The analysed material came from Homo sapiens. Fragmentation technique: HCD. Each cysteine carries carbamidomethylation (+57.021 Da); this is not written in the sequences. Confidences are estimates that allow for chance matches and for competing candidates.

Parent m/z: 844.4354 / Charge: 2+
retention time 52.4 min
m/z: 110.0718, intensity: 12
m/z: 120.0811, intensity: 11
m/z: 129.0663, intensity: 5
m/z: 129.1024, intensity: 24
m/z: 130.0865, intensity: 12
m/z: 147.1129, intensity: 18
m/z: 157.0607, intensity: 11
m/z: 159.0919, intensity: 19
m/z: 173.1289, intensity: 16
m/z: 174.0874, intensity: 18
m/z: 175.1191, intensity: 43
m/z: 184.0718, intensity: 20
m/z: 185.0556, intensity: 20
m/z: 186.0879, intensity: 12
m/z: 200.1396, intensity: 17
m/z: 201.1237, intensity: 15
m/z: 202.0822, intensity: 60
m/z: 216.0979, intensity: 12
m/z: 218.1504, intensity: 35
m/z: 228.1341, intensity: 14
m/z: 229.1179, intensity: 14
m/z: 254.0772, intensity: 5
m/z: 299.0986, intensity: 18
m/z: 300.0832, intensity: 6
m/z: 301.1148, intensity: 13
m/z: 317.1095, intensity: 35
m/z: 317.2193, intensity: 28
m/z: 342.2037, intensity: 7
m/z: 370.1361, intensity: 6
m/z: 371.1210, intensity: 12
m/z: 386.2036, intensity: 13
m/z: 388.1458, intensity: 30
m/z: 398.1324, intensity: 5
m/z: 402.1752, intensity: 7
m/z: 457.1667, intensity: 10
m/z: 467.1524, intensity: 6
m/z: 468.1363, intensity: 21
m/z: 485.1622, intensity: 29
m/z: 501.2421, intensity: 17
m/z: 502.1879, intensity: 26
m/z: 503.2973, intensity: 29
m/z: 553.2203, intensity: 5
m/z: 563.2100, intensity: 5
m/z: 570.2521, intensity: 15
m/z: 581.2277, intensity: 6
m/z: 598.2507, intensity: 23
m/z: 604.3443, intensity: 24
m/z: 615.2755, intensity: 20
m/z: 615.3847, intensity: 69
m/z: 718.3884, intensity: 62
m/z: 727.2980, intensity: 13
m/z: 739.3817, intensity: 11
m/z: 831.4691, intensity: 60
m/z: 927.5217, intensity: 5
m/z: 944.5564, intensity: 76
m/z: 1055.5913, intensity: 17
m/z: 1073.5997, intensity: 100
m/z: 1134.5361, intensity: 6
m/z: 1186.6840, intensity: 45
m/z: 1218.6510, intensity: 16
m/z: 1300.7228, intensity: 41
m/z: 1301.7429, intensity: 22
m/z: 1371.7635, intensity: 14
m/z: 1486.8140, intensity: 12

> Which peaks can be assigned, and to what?
mz,ion
147.1129,y1 +K
218.1504,y2 +A
317.2193,y3 +V
503.2973,y4 +W
604.3443,y5 +T
718.3884,y6 +N
831.4691,y7 +I
944.5564,y8 +L
1073.5997,y9 +E
1186.6840,y10 +L
1300.7228,y11 +N
1371.7635,y12 +A
202.0822,b2 +NS
317.1095,b3 +D
388.1458,b4 +A
502.1879,b5 +N
615.2755,b6 +L
129.1024,y1-H2O
130.0865,y1-NH3
200.1396,y2-H2O
201.1237,y2-NH3
927.5217,y8-NH3
1055.5913,y9-H2O
184.0718,b2-H2O
185.0556,b2-NH3
299.0986,b3-H2O
300.0832,b3-NH3
370.1361,b4-H2O
371.1210,b4-NH3
485.1622,b5-NH3
598.2507,b6-NH3
174.0874,a2
186.0879,internal-AN
216.0979,internal-NT
228.1341,internal-NL
301.1148,internal-DAN
402.1752,internal-NTW
501.2421,internal-NTWV
159.0919,imm(W)

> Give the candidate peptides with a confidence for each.
1. NSDANLELINTWVAK (confidence 0.99)

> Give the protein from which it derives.
Plasma protease C1 inhibitor (SERPING1, P05155), residues 254 to 268.

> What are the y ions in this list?
y1, y2, y3, y4, y5, y6, y7, y8, y9, y10, y11 and y12.

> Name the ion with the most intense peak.
m/z 1073.5997 is labelled y9, which refers to the last 9 residues (ELINTWVAK), charge 1+.